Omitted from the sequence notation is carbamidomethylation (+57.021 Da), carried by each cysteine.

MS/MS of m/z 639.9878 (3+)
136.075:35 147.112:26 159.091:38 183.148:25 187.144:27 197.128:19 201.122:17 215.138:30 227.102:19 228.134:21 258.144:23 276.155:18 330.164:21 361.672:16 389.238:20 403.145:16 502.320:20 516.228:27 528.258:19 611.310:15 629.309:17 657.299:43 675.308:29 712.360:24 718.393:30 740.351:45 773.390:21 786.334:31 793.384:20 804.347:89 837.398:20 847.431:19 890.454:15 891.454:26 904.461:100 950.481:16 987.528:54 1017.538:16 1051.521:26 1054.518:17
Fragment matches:
147.11	y1
276.16	y2
389.24	y3
502.32	y4
718.39	y6
847.43	y7
904.46	y8
1017.54	y9
675.31	b5
804.35	b6
258.14	y2-H2O
528.26	b4-H2O
611.31	b5-CH4SO
657.30	b5-H2O
740.35	b6-CH4SO
786.33	b6-H2O
950.48	b8-CH4SO
215.14	a2
227.10	int(EP)
330.16	int(TDL)
403.15	int(GETD)
Ranked matches:
- ELRM[Oxidation]EEPLGETDLIEK | high
Elemental formula: C81H136N20O31S; Monoisotopic mass: 1916.9401 Da; Precursor error: +0.8 ppm; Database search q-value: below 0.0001; Organism: Mytilus edulis; Measured neutral mass: 1916.942 Da; Order taken from the database: E1-E5, T11-D12

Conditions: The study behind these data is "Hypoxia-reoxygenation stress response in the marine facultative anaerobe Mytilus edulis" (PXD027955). In terms of species, the sample is from Mytilus edulis. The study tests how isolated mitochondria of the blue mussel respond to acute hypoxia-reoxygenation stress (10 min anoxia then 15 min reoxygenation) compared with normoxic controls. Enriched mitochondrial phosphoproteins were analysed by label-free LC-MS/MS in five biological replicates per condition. Experimental condition: material: digestive gland mitochondria; extract: phosphoprotein enrichment; treatment: hypoxia-reoxygenation (10 min anoxia, 15 min reoxygenation). Enzymatic digestion was performed using trypsin. Run on Q Exactive.